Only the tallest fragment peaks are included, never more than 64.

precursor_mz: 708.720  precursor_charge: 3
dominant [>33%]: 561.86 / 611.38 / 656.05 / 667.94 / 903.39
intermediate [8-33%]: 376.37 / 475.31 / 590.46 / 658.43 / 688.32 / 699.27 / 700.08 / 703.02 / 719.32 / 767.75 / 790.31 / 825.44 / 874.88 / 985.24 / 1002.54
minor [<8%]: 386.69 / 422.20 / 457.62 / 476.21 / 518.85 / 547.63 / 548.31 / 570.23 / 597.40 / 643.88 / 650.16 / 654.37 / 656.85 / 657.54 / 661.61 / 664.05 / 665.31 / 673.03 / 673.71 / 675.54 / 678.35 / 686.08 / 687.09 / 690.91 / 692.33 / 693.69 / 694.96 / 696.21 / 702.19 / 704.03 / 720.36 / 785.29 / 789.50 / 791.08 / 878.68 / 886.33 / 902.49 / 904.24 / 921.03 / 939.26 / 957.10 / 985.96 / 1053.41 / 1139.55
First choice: (tmt)-NEQNGAAAHVIAEDVK(tmt)
Probability: 0.99
Molecular formula: C85[13C]8H152N24[15N]2O30 | Theoretical neutral mass: 2123.1377 Da | Intensity explained: 53% | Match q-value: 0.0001 | Source protein: DNA-directed RNA polymerase II subunit RPB1 (Polr2a, P08775) | Position in protein: 293-308 | Precursor neutral mass: 2123.138 Da | Stretches of unproven order: N1-A8
Peak identities: y1 = 376.37 | y2 = 475.31 | y3 = 590.46 | y4 = 719.32 | y5 = 790.31 | y6 = 903.39 | y7 = 1002.54 | y8 = 1139.55 | y8++ = 570.23 | b8 = 985.24 | b9++ = 561.86 | b10++ = 611.38 | b11++ = 667.94 | b13++ = 767.75 | b15++ = 874.88 | b14++ or b6-H2O = 825.44 | y2 M+1 = 476.21 | y4 M+1 = 720.36 | y6 M+1 = 904.24

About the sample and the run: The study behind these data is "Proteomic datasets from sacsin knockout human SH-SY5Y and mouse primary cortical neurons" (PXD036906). Source organism: Mus musculus. Digested with trypsin. Frag. method: CID. Expect fragment mass errors of up to 0.5 m/z.